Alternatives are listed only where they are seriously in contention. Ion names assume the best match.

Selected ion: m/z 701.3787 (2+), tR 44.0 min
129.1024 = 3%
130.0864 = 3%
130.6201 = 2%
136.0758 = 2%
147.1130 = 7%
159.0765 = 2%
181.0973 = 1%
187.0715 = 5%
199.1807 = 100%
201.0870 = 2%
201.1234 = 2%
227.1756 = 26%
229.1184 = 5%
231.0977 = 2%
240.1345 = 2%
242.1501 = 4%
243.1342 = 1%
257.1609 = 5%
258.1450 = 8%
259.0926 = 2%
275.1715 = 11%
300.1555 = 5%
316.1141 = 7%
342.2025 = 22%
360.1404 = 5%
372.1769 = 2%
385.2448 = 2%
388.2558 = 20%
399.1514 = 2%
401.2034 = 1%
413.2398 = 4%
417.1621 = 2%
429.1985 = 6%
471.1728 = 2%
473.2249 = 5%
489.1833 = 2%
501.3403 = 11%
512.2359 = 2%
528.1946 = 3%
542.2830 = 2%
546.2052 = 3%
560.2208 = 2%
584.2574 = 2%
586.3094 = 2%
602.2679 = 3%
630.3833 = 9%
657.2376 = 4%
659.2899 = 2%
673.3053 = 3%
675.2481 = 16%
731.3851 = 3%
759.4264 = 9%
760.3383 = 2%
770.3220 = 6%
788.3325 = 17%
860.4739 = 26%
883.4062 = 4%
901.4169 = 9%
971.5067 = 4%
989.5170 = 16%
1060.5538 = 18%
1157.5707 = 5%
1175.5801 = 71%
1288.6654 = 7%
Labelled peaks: 147.11 y1 | 275.17 y2 | 388.26 y3 | 501.34 y4 | 630.38 y5 | 759.43 y6 | 860.47 y7 | 989.52 y8 | 1060.55 y9 | 1175.58 y10 | 1288.67 y11 | 227.18 b2 | 342.20 b3 | 413.24 b4 | 542.28 b5 | 901.42 b8 | 129.10 y1-H2O | 130.09 y1-NH3 | 257.16 y2-H2O | 258.15 y2-NH3 | 971.51 y8-H2O | 1157.57 y10-H2O | 883.41 b8-H2O | 199.18 a2 | 385.24 a4 | 159.08 internal DA-CO | 187.07 internal DA | 201.09 internal AE | 201.12 internal ID-CO | 229.12 internal ID | 231.10 internal ET | 242.15 internal IQ | 243.13 internal EI | 259.09 internal EE | 300.16 internal IDA | 316.11 internal DAE | 360.14 internal ETE | 372.18 internal EEI | 417.16 internal DAET | 429.20 internal IDAE | 473.22 internal TEEI | 489.18 internal ETEE
Sequence: IIDAETEEIIQK - almost certain, 99%
PTMs: none; Formula: C61H104N14O23; Calculated mass: 1400.7399 Da; Mass error: +2.1 ppm; Intensity explained: 85%; Measured neutral mass: 1400.743 Da

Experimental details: Species in the dataset: Sulfurospirillum multivorans and Sulfurospirillum cavolei NBRC 109482. Sample conditions: material: cells; extract: crude extract, short SDS gel cleanup. Cleavage enzyme: trypsin. Tandem mass spectra were obtained on Orbitrap Fusion by means of HCD fragmentation.